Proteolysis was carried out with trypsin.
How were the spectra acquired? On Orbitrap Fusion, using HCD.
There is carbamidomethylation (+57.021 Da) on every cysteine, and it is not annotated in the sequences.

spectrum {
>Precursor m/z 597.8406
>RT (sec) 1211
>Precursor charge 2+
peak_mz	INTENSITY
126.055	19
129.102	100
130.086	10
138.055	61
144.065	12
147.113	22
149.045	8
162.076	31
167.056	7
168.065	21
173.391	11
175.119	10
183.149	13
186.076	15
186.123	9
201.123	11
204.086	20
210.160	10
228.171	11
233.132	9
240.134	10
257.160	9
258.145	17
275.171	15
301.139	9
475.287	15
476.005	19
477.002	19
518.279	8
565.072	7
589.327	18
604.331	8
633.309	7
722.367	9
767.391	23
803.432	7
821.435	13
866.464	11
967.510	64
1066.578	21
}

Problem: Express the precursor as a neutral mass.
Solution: The neutral mass is 1193.667 Da, from (m/z − 1.00728) × 2.

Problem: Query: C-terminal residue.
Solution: Residue: lysine (K).

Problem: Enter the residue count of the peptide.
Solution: Number of residues: 10.

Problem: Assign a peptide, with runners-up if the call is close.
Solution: {"KVTVYETVQK": "99%"}

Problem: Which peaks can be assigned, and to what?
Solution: 147.113 is y1+ | 275.171 is y2+ | 475.287 is y4+ | 604.331 is y5+ | 767.391 is y6+ | 866.464 is y7+ | 967.510 is y8+ | 1066.578 is y9+ | 228.171 is b2+ | 821.435 is b7+ | 129.102 is y1-H2O+ | 130.086 is y1-NH3+ | 257.160 is y2-H2O+ | 258.145 is y2-NH3+ | 210.160 is b2-H2O+ | 803.432 is b7-H2O+ | 589.327 is p-NH3++

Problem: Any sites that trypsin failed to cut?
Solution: After K1; 1 in total.

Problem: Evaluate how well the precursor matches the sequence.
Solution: We calculate m/z 597.8401, so the error is +0.9 ppm.